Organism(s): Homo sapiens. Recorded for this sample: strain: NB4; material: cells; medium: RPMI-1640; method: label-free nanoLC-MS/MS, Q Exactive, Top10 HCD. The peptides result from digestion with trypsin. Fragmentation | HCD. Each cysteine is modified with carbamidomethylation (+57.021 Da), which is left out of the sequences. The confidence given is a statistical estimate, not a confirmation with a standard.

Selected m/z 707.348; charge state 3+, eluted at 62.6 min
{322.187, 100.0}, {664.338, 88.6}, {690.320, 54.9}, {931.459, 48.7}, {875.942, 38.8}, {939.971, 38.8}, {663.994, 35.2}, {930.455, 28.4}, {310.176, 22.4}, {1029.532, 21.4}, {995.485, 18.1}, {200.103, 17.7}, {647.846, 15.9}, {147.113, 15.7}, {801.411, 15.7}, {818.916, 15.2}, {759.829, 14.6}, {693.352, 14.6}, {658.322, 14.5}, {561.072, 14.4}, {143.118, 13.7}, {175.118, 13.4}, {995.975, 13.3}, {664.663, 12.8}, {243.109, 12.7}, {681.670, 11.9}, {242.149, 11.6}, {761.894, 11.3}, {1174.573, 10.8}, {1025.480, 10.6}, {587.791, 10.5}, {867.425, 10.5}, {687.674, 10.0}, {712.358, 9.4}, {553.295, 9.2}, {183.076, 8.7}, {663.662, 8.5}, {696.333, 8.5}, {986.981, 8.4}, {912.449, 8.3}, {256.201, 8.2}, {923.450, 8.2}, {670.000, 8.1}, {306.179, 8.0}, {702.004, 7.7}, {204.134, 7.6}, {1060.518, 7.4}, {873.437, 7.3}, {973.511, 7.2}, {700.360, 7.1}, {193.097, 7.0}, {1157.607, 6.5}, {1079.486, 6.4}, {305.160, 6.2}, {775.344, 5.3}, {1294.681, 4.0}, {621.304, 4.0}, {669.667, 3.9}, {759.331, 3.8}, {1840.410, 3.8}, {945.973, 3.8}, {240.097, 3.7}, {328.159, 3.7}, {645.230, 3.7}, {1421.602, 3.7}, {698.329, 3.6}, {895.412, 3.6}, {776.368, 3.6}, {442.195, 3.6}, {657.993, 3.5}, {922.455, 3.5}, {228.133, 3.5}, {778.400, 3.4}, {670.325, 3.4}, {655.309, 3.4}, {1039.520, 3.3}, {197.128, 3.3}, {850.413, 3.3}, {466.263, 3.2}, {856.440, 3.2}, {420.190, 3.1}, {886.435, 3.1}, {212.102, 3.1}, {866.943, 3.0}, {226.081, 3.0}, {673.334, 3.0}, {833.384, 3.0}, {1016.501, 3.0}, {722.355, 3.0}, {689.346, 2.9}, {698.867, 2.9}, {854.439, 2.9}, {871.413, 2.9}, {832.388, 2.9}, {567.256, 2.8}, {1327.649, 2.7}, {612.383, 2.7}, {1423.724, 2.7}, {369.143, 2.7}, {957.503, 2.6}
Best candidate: (+42.01)-AQQNNVEHKVETFSGVYK (prob. 90%)
Modified residues: acetylation on the N-terminus
Formula: C93H142N26O31
Theoretical neutral mass: 2119.0334 Da
Cleavages seen: 16 of 17
Protein: Small ribosomal subunit protein eS7 (RPS7, P62081)
Position in protein: 161-178
Species: Homo sapiens
Neutral mass: 2119.022 Da
Order not shown by the fragments: G15-V16
Assignments: 931.459 (y16-NH3^2), 875.942 (y15^2), 939.971 (y16^2), 930.455 (y8), 310.176 (y2), 1029.532 (y9), 995.485 (y17-NH3^2), 647.846 (y11^2), 147.113 (y1), 801.411 (y7), 818.916 (y14^2), 761.894 (y13^2), 867.425 (y15-NH3^2), 712.358 (y12^2), 553.295 (y5), 912.449 (y8-H2O), 670.000 (y17^3+i), 1060.518 (precursor^2), 700.360 (y6), 1157.607 (y10), 1294.681 (y11), 669.667 (y17^3), 328.159 (int NNV), 466.263 (y4), 866.943 (y15-H2O^2), 1423.724 (y12)